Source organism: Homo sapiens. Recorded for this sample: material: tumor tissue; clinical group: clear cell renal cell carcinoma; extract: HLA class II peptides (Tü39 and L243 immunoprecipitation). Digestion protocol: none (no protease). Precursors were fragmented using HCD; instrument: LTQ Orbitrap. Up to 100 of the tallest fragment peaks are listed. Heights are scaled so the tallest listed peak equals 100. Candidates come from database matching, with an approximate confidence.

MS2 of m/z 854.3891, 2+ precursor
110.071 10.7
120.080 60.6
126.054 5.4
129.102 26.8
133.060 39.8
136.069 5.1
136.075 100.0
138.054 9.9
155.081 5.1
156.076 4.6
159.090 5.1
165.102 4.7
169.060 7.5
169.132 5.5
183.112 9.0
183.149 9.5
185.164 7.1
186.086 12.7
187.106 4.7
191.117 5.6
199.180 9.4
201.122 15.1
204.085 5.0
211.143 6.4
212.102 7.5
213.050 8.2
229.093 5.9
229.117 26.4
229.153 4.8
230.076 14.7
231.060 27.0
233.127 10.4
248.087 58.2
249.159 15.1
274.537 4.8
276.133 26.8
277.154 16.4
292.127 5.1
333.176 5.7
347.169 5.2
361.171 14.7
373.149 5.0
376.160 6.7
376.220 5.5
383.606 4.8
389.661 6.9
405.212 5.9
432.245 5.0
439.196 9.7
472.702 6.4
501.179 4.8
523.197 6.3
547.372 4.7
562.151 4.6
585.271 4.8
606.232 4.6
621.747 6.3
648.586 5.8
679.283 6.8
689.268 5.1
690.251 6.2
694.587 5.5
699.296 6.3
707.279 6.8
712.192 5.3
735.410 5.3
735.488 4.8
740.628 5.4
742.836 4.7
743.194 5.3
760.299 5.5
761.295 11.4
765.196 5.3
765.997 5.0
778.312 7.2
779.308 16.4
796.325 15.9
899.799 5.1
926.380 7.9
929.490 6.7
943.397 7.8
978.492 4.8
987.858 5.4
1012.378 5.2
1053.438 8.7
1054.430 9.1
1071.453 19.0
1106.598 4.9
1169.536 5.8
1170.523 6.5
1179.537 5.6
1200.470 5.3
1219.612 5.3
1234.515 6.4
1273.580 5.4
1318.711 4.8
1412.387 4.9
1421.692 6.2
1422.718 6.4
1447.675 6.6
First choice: NGGFM(ox)TTAFQYIIDN - 0.99
Calculated mass: 1706.7610 Da; Intensity explained: 54%; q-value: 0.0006; Protein match: Cathepsin S (CTSS, P25774); Location: 181-195; Protein's organism: Homo sapiens
Matched peaks:
m/z 120.080: Imm-F
m/z 133.060: y(1)
m/z 136.075: Imm-Y
m/z 201.122: int. ID-CO
m/z 229.093: b(3)
m/z 229.117: int. ID
m/z 230.076: y(2)-H2O
m/z 231.060: y(2)-NH3
m/z 248.087: y(2)
m/z 249.159: int. YI-CO
m/z 276.133: int. FQ
m/z 277.154: int. YI
m/z 292.127: int. QY
m/z 347.169: int. AFQ
m/z 361.171: y(3)
m/z 376.160: b(4)
m/z 405.212: int. QYI
m/z 439.196: int. FQY
m/z 523.197: b(5)
m/z 606.232: b(6)-H2O
m/z 707.279: b(7)-H2O
m/z 778.312: b(8)-H2O
m/z 796.325: b(8)
m/z 943.397: b(9)
m/z 1053.438: b(10)-H2O
m/z 1054.430: b(10)-NH3
m/z 1071.453: b(10)
m/z 1170.523: b(11)-CH4SO
m/z 1234.515: b(11)